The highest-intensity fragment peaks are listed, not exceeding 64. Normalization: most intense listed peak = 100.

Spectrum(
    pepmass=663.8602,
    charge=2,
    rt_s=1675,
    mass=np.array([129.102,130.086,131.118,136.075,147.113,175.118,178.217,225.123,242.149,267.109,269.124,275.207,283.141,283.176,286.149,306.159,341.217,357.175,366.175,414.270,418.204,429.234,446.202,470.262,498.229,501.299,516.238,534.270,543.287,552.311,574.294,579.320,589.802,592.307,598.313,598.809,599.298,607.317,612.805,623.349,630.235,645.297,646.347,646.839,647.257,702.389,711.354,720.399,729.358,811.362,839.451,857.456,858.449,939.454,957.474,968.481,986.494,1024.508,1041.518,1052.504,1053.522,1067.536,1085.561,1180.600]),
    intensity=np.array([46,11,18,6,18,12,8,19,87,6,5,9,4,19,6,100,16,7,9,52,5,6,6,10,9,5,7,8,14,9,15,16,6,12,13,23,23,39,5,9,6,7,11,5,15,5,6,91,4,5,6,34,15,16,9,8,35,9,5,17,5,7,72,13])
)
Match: IQVEHPAGGYKK
ID confidence: 99%
Mods: none; Calculated mass: 1325.7092 Da; Intensity explained: 60%; Bond coverage: 8 of 11; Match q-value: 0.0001; Source protein: Retinoid isomerohydrolase (RPE65, Q16518); Termini: one end was not made by the enzyme
Explained peaks:
ion	m/z
y1-H2O+	129.102
y1-NH3+	130.086
imm(Y)	136.075
y1+	147.113
b2-NH3+	225.123
b2+	242.149
internal EH	267.109
y2+	275.207
b3+	341.217
internal QVE	357.175
internal VEH	366.175
y8++	429.234
internal PAGGY	446.202
b4+	470.262
y10++	543.287
y5+	552.311
internal PAGGYK	574.294
a5+	579.320
y11-H2O++	598.313
y11-NH3++	598.809
b5+	607.317
y6+	623.349
y7+	720.399
y8+	857.456
y9-H2O+	968.481
y9+	986.494
b10+	1052.504
y10+	1085.561
b11+	1180.600

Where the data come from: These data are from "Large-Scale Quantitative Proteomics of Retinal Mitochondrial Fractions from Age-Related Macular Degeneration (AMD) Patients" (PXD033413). The sample is from Homo sapiens. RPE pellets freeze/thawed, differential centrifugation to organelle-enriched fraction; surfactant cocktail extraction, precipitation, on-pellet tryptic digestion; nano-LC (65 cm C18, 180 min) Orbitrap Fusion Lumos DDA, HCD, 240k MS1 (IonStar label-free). Enzyme: trypsin. Measurements were performed with Orbitrap Fusion Lumos as the instrument.